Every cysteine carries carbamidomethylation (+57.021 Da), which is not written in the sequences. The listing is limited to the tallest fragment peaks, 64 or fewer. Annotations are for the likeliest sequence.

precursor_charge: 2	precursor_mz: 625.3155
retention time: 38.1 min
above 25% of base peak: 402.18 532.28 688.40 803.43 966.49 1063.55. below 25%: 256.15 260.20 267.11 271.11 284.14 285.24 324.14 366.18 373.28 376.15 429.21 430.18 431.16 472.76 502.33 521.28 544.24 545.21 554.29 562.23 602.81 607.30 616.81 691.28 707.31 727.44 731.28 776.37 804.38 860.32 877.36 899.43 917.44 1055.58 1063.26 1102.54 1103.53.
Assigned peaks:
  260.20 y(2) +IK
  373.28 y(3) +L
  502.33 y(4) +E
  688.40 y(5) +W
  803.43 y(6) +D
  966.49 y(7) +Y
  1063.55 y(8) +P
  532.28 y(8) 2+
  284.14 b(2) +WP
  562.23 b(4) +YD
  877.36 b(6) +WE
  1103.53 b(8) +LI
  256.15 a(2)
  376.15 int. PYD
  429.21 int. WEL
  431.16 int. DWE
  544.24 int. DWEL
  691.28 int. PYDWE
Suggested sequence: WPYDWELIK (prob. 0.99)
Chemical formula: C63H84N12O15 | Error: -1.2 ppm | Source protein: 2-oxoisovalerate dehydrogenase complex, E1 component, beta subunit (MXAN_4565, Q1D3P0) | Neutral mass: 1248.616 Da | Residues the ladder does not order: none

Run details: Sample: Myxococcus xanthus DK 1622. Sample conditions: strain: DK1622 background; material: cells. The protein sample was treated with trypsin for digestion. Setup: Orbitrap Exploris 480, HCD.